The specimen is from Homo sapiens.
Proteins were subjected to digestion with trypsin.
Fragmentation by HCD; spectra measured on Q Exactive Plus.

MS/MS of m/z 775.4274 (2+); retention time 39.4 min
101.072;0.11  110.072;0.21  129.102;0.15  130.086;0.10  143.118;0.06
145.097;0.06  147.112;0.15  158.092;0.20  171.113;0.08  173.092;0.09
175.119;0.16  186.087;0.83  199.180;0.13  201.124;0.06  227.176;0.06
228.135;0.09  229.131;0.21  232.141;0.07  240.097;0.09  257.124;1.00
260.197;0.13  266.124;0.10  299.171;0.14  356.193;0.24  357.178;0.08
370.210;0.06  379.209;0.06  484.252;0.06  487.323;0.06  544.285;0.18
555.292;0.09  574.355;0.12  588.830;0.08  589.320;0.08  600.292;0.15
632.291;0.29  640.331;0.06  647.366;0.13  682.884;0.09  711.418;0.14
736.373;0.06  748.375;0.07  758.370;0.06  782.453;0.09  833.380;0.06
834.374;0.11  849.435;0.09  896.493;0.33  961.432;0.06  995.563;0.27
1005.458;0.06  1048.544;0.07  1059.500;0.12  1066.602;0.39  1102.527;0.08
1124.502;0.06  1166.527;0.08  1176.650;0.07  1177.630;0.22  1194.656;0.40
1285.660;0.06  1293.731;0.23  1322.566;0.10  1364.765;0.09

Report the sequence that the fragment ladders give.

The neutral mass calculated from the precursor m/z 775.4274 and charge 2+ is 1548.840 Da.

y series, C-terminal residue first, counted from water plus a proton (19.018):
y1 147.112: +128.094 = K
y2 260.197: +113.085 = L/I
y4 487.323: +227.126 = a gap that may be A + R, or L/I + N, or Q + V (this step gives no order)
y5 574.355: +87.032 = S
y6 711.418: +137.063 = H
y7 782.453: +71.035 = A
y8 896.493: +114.040 = N
y9 995.563: +99.070 = V
y10 1066.602: +71.039 = A
y11 1194.656: +128.054 = Q
y12 1293.731: +99.075 = V
y13 1364.765: +71.034 = A
Gap from the last y ion to MH+: 185.08 = a gap that may be A + N, or G + Q (this step gives no order)

Reading the b ions from the N-terminus, with a proton (1.007) as the start:
b2 186.087: +185.080 = a gap that may be A + N, or G + Q (this step gives no order)
b3 257.124: +71.037 = A
b4 356.193: +99.069 = V
b5 484.252: +128.059 = Q
b6 555.292: +71.040 = A

That gives <gap 185.080>AVQAVNAHS<gap 227.126>LK; these steps do not settle the rest. Leu and Ile weigh the same, so both are written L.

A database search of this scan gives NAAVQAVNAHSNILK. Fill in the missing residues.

- NA: calculated 185.080, observed 185.080
- NI: calculated 227.127, observed 227.126
The whole peptide comes to 1548.837 Da, against 1548.840 measured.

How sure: 0.99
Ion assignments: y1 (147.11), y2 (260.20), y4 (487.32), y5 (574.36), y6 (711.42), y7 (782.45), y8 (896.49), y9 (995.56), y10 (1066.60), y11 (1194.66), y12 (1293.73), y12++ (647.37), y13 (1364.77), y13++ (682.88), b2 (186.09), b3 (257.12), b4 (356.19), b5 (484.25), b6 (555.29), y1-H2O (129.10), y1-NH3 (130.09), y11-H2O (1176.65), y11-NH3 (1177.63), y11-H2O++ (588.83), y11-NH3++ (589.32), b3-NH3 (240.10), a2 (158.09), a3 (229.13), int AV-CO (143.12), int AV (171.11), int IL-CO (199.18), int IL (227.18), int VQ (228.14), int AVQ (299.17), int AAVQ (370.21), imm(Q) (101.07), imm(H) (110.07)